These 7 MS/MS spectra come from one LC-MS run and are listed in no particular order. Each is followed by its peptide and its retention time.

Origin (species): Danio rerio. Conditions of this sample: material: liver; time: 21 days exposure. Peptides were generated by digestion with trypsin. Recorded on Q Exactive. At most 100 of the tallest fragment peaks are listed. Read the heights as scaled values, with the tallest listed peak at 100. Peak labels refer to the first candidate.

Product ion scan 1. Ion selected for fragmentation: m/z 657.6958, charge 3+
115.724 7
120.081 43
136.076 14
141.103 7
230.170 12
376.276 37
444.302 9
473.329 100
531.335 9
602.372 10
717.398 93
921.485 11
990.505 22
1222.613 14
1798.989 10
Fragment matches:
376.276 → y1
473.329 → y2
444.302 → b2
531.335 → b3
602.372 → b4
717.398 → b5
921.485 → b7
1222.613 → b10
990.505 → b8-H2O
120.081 → imm F
136.076 → imm Y
230.170 → tag ion
Rank 1: [TMT6plex]-TISADFGSVDIYPK[TMT6plex] [99%]
RT: 72.2 min

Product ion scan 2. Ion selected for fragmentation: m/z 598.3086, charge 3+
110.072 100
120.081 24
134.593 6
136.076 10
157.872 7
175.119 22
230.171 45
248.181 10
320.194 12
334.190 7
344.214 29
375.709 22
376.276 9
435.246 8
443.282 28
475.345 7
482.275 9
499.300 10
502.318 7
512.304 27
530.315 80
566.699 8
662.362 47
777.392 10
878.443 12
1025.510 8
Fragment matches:
175.119 → y1
499.300 → y5
662.362 → y6
777.392 → y7
878.443 → y8
1025.510 → y9
344.214 → b1
443.282 → b2
530.315 → b3
334.190 → b4(2+)
482.275 → y5-NH3
512.304 → b3-H2O
375.709 → b5-H2O(2+)
502.318 → a3
110.072 → imm H
120.081 → imm F
136.076 → imm Y
230.171 → tag ion
Rank 1: [TMT6plex]-NVSHTFTDYGPGLR [99%]
RT: 25.6 min

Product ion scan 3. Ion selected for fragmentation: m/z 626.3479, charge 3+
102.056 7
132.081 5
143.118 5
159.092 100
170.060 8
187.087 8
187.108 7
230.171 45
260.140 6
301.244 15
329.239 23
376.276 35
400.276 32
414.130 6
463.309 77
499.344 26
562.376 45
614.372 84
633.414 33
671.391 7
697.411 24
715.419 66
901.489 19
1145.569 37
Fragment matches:
376.276 → y1
463.309 → y2
562.376 → y3
633.414 → y4
329.239 → b1
400.276 → b2
499.344 → b3
614.372 → b4
715.419 → b5
1145.569 → b8
697.411 → b5-H2O
301.244 → a1
187.108 → internal VS
102.056 → imm E
159.092 → imm W
230.171 → tag ion
Rank 1: [TMT6plex]-VAVDTWEDVAVSK[TMT6plex] [99%]
RT: 66.9 min

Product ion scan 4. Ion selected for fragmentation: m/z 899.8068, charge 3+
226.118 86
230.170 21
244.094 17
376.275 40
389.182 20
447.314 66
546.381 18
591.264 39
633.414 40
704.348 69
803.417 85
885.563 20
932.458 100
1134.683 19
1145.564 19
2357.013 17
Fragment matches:
376.275 → y1
447.314 → y2
546.381 → y3
633.414 → y4
591.264 → b3
704.348 → b4
803.417 → b5
932.458 → b6
1145.564 → b8
226.118 → internal PQ
244.094 → internal NE
389.182 → internal PQY
230.170 → tag ion
Rank 1: [TMT6plex]-DMDLVEVNEAFAPQYLSVAK[TMT6plex] [99%]
RT: 103.0 min

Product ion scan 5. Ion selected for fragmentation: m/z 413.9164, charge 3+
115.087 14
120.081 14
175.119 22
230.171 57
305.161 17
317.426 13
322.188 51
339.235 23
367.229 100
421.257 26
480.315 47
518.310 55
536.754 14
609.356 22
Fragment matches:
175.119 → y1
322.188 → y2
421.257 → y3
518.310 → y4
367.229 → b1
480.315 → b2
609.356 → b3
305.161 → y2-NH3
339.235 → a1
120.081 → imm F
230.171 → tag ion
Rank 1: [TMT6plex]-HLEIPVFR [99%]
RT: 53.3 min

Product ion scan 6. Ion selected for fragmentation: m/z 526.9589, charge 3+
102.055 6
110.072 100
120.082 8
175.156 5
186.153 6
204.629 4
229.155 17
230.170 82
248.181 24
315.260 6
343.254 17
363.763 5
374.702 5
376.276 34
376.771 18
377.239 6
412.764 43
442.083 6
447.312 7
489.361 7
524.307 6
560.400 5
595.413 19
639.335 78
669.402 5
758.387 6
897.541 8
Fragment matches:
376.276 → y1
489.361 → y2
560.400 → y3
377.239 → b1
524.307 → b2
639.335 → b3
758.387 → b4-H2O
102.055 → imm E
110.072 → imm H
120.082 → imm F
230.170 → tag ion
Rank 1: [TMT6plex]-FFDHENALK[TMT6plex] [99%]
RT: 37.1 min

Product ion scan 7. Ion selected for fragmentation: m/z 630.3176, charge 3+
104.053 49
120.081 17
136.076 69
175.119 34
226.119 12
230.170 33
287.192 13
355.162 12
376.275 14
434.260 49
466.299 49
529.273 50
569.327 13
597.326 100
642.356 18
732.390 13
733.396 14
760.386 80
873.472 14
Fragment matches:
175.119 → y1
529.273 → y4
642.356 → y5
287.192 → b1
434.260 → b2
597.326 → b3
760.386 → b4
873.472 → b5
569.327 → a3
732.390 → a4
226.119 → internal PQ
355.162 → internal PQE
104.053 → imm M
120.081 → imm F
136.076 → imm Y
230.170 → tag ion
Rank 1: [TMT6plex]-GFYYLMNELPQER [99%]
RT: 90.1 min